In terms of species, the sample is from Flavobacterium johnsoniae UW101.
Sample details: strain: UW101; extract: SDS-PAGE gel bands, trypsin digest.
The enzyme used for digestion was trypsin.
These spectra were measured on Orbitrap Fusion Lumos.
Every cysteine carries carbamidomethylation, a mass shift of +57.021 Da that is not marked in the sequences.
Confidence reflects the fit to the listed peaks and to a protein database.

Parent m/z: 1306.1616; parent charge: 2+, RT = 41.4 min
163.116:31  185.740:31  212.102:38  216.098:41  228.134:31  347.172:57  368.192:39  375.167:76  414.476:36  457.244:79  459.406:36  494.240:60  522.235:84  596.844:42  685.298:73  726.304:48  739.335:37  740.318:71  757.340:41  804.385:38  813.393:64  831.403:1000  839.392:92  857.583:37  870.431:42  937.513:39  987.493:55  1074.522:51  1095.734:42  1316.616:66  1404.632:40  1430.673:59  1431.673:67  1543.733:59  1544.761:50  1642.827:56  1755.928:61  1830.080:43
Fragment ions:
- 457.244: y(3) +FYK
- 831.403: y(7)
- 987.493: y(9) +GV
- 1074.522: y(10) +S
- 1316.616: y(12) +NQ
- 1430.673: y(13) +N
- 1543.733: y(14) +L
- 1642.827: y(15) +V
- 1755.928: y(16) +I
- 228.134: b(2) +IN
- 757.340: b(8)
- 813.393: y(15)-NH3 2+
- 739.335: b(8)-H2O
- 740.318: b(8)-NH3
- 839.392: b(9)-NH3
- 212.102: internal PGG
- 216.098: internal NT
- 375.167: internal PGGY
- 522.235: internal PGGYF
- 685.298: internal PGGYFY
- 1431.673: y(13) isotope
ID: INTDGANAVIVLNNQSGVPGGYFYK (prob. 90%)
Modified residues: none
Chemical formula: C117H179N31O37
Calculated mass: 2610.3078 Da
Precursor mass error: +0.3 ppm
Matched intensity: 76%
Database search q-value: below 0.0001
Protein: Uncharacterized protein (Fjoh_2067, A5FI73)
Protein positions: 152-176
Species: Flavobacterium johnsoniae
Measured neutral mass: 2610.309 Da
Order not shown by the fragments: I1-N2, T3-A8, N14-Q15, G17-V18, P19-Y22, F23-K25